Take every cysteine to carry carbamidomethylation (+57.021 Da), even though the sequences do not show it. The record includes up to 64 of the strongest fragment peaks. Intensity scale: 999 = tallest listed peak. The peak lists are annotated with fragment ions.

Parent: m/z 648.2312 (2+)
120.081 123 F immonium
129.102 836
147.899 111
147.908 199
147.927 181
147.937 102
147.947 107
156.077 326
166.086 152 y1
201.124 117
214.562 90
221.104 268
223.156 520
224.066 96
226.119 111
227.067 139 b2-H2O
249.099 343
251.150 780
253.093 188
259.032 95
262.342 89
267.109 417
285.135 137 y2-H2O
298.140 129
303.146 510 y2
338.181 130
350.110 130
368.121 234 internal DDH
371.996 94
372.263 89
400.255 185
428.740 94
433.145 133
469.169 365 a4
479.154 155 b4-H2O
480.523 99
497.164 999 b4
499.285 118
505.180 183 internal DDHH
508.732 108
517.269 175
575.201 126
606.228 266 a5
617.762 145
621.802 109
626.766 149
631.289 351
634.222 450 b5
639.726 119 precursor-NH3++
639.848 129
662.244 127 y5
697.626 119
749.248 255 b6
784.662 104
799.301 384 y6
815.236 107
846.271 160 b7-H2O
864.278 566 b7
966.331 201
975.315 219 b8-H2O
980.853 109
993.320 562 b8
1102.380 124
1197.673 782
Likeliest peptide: [Acetyl]-SDDHHDDEHF (99%)
Modifications: acetylation on the N-terminus
Elemental formula: C53H66N16O23
Calculated monoisotopic mass: 1294.4487 Da
Mass error: -0.6 ppm
Explained intensity: 40%
Cleavages seen: 6 of 9
Source protein: Eukaryotic translation initiation factor 5A-2 (iff-2, Q20751)
Protein positions: 2-11
Species: Caenorhabditis elegans
Residues the ladder does not order: S1-H4

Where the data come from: The specimen is from Caenorhabditis elegans. Protease: chymotrypsin.